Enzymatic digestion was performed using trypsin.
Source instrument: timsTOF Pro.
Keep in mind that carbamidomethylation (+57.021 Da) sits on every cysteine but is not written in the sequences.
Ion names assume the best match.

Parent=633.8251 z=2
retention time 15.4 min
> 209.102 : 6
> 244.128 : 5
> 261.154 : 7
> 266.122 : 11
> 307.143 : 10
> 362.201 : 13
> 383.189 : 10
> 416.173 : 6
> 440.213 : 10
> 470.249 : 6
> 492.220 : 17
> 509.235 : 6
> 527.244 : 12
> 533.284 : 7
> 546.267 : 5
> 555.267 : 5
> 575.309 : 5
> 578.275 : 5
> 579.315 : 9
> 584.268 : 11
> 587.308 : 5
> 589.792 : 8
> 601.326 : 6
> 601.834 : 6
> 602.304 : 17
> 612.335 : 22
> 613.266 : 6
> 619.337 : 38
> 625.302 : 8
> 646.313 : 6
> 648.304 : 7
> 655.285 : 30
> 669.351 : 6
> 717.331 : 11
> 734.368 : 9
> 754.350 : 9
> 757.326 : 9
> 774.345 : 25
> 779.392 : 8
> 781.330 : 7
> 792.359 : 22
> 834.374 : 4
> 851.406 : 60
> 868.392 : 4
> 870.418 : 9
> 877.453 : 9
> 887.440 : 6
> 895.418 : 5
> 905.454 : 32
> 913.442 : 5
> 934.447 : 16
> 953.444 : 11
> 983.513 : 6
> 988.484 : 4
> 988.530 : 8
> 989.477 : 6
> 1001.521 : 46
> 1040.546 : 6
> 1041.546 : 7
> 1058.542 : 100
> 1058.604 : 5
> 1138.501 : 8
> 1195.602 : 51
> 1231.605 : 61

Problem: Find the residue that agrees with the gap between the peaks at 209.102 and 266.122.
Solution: The gap is 57.020, which matches glycine (G), residue mass 57.021.

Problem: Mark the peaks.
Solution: 261.154 = y2 +NK | 362.201 = y3 +T | 619.337 = y6 +SGI | 734.368 = y7 +D | 1001.521 = y10 +PGL | 1058.542 = y11 +G | 1195.602 = y12 +H | 209.102 = b2 +AH | 266.122 = b3 +G | 533.284 = b6 +PGL | 648.304 = b7 +D | 792.359 = b9 +SG | 244.128 = y2-NH3 | 601.326 = y6-H2O | 602.304 = y6-NH3 | 983.513 = y10-H2O | 589.792 = y12-NH3++ | 717.331 = b8-H2O | 774.345 = b9-H2O | 887.440 = b10-H2O | 988.484 = b11-H2O | 625.302 = prec-NH3++ | 383.189 = int PGLD | 527.244 = int PGLDSG

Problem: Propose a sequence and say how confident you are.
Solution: AHGPGLDSGITNK - very high, 99%
Probably mixed in: AENTPVYGQCK (2+), giving 307.143 = y2 | 416.173 = b4 | 492.220 = y4 | 655.285 = y5 | 754.350 = y6 | 851.406 = y7